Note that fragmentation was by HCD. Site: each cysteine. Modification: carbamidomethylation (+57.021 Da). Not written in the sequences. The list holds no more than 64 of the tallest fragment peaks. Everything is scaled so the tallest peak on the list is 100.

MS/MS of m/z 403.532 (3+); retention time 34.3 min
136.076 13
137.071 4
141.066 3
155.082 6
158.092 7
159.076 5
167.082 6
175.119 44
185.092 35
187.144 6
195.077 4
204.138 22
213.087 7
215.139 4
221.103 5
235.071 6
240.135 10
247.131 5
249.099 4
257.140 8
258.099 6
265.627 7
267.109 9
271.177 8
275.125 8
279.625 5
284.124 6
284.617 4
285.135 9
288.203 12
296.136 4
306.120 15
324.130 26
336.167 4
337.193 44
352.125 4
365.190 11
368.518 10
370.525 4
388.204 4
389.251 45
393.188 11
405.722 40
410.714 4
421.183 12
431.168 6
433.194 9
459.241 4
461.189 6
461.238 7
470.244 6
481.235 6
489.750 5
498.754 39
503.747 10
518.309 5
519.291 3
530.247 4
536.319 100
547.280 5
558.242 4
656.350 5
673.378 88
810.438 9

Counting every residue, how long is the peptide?
10 residues long.

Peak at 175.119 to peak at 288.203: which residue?
The peaks are 113.084 apart, matching leucine or isoleucine (L/I) with residue mass 113.084.

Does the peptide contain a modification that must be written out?
No, none to report.

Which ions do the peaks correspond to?
y_1 +R at 175.119; y_2 +L at 288.203; y_3 +T at 389.251; y_4 +F at 536.319; y_5 +H at 673.378; y_5²⁺ at 337.193; y_6 +H at 810.438; y_6²⁺ at 405.722; y_7²⁺ +E at 470.244; y_8²⁺ +G at 498.754; y_9²⁺ +P at 547.280; y_9³⁺ at 365.190; b_2 +DP at 213.087; y_1-NH3 at 158.092; y_2-NH3 at 271.177; y_4-H2O at 518.309; y_4-NH3 at 519.291; y_5-NH3 at 656.350; y_7-H2O²⁺ at 461.238; y_8-H2O²⁺ at 489.750; b_2-H2O at 195.077; a_2 at 185.092; int PG at 155.082; int TL-CO at 187.144; int TL at 215.139; int HH-CO at 247.131; int EH-H2O at 249.099; int HF-CO at 257.140; int EH at 267.109; int HH at 275.125; int PGE at 284.124; int HF at 285.135; int GEH-H2O at 306.120; int GEH at 324.130; int PGEH at 421.183; int GEHH at 461.189; int PGEHH at 558.242

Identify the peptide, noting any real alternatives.
  DPGEHHFTLR (99%)